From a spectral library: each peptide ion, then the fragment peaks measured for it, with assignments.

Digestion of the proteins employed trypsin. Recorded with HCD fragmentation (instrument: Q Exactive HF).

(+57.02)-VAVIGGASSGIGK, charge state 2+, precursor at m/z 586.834
101.071 369
102.055 18
110.071 20
112.087 15
120.080 18
129.102 999 a1
130.086 19 y1-NH3
133.043 18
136.075 51
141.102 11
143.117 28 internal-AV-CO
146.092 260
147.112 23 y1
155.117 21
158.092 18
171.112 20 internal-AV
175.118 167
183.076 58
183.112 47
184.108 17
185.128 11
185.165 51 internal-VI-CO
186.123 22 y2-H2O
187.107 12 y2-NH3
197.128 17
199.107 10
200.102 46
200.139 722 a2
204.133 104 y2
212.102 125
213.159 17 internal-VI
214.155 20
223.107 11
228.133 991 b2
230.113 13
232.073 15
240.098 13
246.125 12
254.149 22
257.123 300
273.120 19 internal-GGAS
282.181 15
299.172 17 internal-IGGA
299.206 13 a3
313.185 15
317.215 33 y3
325.186 13
327.165 20
327.201 246 b3
339.201 12
341.183 11
345.159 30
360.149 13
368.192 10
370.168 71
370.210 50
374.238 100 y4
387.197 63
399.159 15
417.170 18
441.203 11
444.222 12
458.231 63
461.270 72 y5
494.236 31
502.260 34
512.246 25
513.260 20
530.249 32
548.303 66 y6
569.275 13
571.317 33
615.346 11
619.343 26 y7
625.330 11
629.327 13
643.339 16
676.361 82 y8
715.370 24 y9-H2O
731.349 73
733.380 290 y9
788.372 12
802.384 185
810.446 10
828.453 12 y10-H2O
846.464 211 y10
859.405 19
915.466 177
927.531 14 y11-H2O
945.533 169 y11
972.489 12
1016.572 57 y12
1026.504 26
1043.510 14
1044.536 11
How sure: 85%

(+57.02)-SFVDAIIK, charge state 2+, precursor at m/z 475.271
101.071 31
102.055 29
103.054 22
110.071 85
117.066 818 a1
120.080 999 immonium F
127.050 42
128.107 21
129.065 24
129.102 239 y1-H2O
130.086 198 y1-NH3
132.080 262
136.075 238
141.102 23
143.117 55
144.076 145
147.112 365 y1
157.133 64 internal-AI-CO
158.092 27
159.076 21 internal-DA-CO
162.091 159
169.096 26
171.112 21
171.149 21
173.127 24
174.090 23
175.118 99
181.096 41
183.148 19
185.128 65 internal-AI
185.164 20
187.070 73 internal-DA
187.107 92 internal-VD-CO
187.143 29
191.117 104
199.179 59 internal-II-CO
200.139 16
201.101 65
201.122 30
204.133 70
207.112 293
215.101 169 internal-VD
215.137 17
219.112 902
219.145 147
227.175 33 internal-II
229.095 23
229.154 374
231.148 26
233.163 16
235.104 62
242.186 66 y2-H2O
246.123 234
247.106 196
247.144 29 internal-FV
249.158 93
255.144 42
258.144 24
260.196 510 y2
264.133 990 a2
270.180 19
272.161 46
274.117 51 b2-H2O
277.154 20
286.138 548 internal-VDA
292.128 176 b2
298.212 23 internal-AII
300.154 283 internal-DAI
317.217 67
328.186 19
334.175 18
353.217 39
362.170 58 internal-FVD
371.227 209
373.280 79 y3
391.196 25 b3
399.222 287 internal-VDAI
405.211 21
413.236 68 internal-DAII
433.206 101 internal-FVDA
444.316 201 y4
447.223 30
461.201 22
478.276 20
484.310 18
502.279 28
506.224 71 b4
512.305 41
518.297 24
546.291 44
559.342 299 y5
577.259 35 b5
616.366 35
658.410 636 y6
672.383 113
688.409 18
715.431 43
785.462 22
805.477 101 y7
829.482 33
How sure: 90%

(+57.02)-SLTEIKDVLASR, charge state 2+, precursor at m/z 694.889
101.071 138
102.055 88 immonium E
110.071 135
112.087 29 immonium R-NH3
117.066 280 a1
120.081 278
127.086 44
129.066 46
129.102 361
130.086 56
136.075 178
141.102 52
143.117 159
144.076 121
147.112 115
155.081 50
156.075 40
157.133 46 internal-LA-CO
158.092 67 y1-NH3
159.076 64 internal-AS
159.091 49
159.112 29
167.092 152
169.097 53
169.133 29
171.112 33
173.091 34
173.128 228
175.118 241 y1
177.101 54
181.096 46
183.112 41
183.148 37
185.128 90 internal-LA
186.087 44
187.071 41
187.143 48 internal-LT-CO
197.127 50 internal-LT-H2O
199.107 31
199.179 31
200.137 42
201.086 33
201.122 90
203.102 44 internal-TE-CO
209.091 33
212.138 134
213.086 32 internal-TE-H2O
215.138 58 internal-LT
216.097 45
218.149 37
226.117 53
226.154 30
227.102 31
228.133 39
229.118 34
230.149 999 a2
231.096 120 internal-TE
240.097 30
240.133 77 b2-H2O
242.185 44 internal-IK
243.134 32 internal-EI
244.164 30
245.124 31 y2-NH3
258.143 334 b2
261.157 33
262.150 46 y2
268.165 33
294.180 32
296.160 32
302.133 35
315.167 30
324.155 34
333.186 65 y3
341.181 94 b3-H2O
344.181 30 internal-LTE
359.191 89 b3
394.732 42 y7++
395.192 32
446.272 86 y4
451.275 33 y8++
470.223 174 b4-H2O
488.233 83 b4
506.789 36 y9-H2O++
545.340 228 y5
566.315 130 y10++
600.312 34
622.862 46 y11++
660.365 248 y6
672.377 47
685.884 108 prec-H2O++
771.439 30 y7-NH3
788.460 395 y7
844.435 31 b7
879.424 47
901.545 248 y8
992.508 35
1030.584 197 y9
1113.614 37 y10-H2O
1131.632 510 y10
1199.608 33
How sure: 85%

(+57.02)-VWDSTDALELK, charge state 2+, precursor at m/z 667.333
101.071 33
102.055 33 immonium E
110.071 44
120.081 84
127.086 26
129.065 15
129.102 999 a1
130.065 50
130.086 53 y1-NH3
132.080 24
136.075 66
141.102 15
143.117 43
144.080 37
147.112 95 y1
155.117 91
157.133 27 internal-AL-CO
158.091 15
159.076 16 internal-DA-CO
159.091 244 immonium W
170.060 16
171.091 35
171.112 14
175.118 76
177.102 52
183.112 16
183.148 16
184.107 289
185.094 16
185.128 36 internal-AL
187.070 14 internal-DA
187.143 22
189.086 16 internal-ST
193.096 15
197.128 28
199.086 51
199.107 19
199.180 20
200.138 19
201.123 14
203.120 104
215.106 14
215.138 57 internal-LE-CO
217.081 14 internal-TD
227.101 18
228.133 20
231.115 51
232.138 19
234.144 14
242.148 30
243.132 36 internal-LE
260.105 19
260.196 80 y2
270.159 50
274.120 16
285.086 15
288.118 15 internal-TDA
298.154 26
299.173 22
300.151 15 internal-DAL
314.171 16 internal-ALE
315.180 183 a2
341.217 18
343.175 24 b2
371.229 47 y3-H2O
375.148 18 internal-STDA
389.239 47 y3
413.180 14
419.140 15 internal-DSTD
422.224 33
429.197 17 internal-DALE
458.200 27 b3
472.163 20
484.237 14
488.227 17
490.175 46
502.322 39 y4
521.294 26
531.323 34
573.358 60 y5
585.252 16
603.258 28
620.358 15
688.383 25 y6
691.395 30
732.304 30
739.408 24
749.303 23
789.443 23
810.446 18
854.424 21
861.500 43
862.388 16
876.464 68 y8
958.536 18
973.480 16 y9-H2O
991.490 195 y9
993.480 16
1102.648 26
1177.569 97 y10
How sure: 85%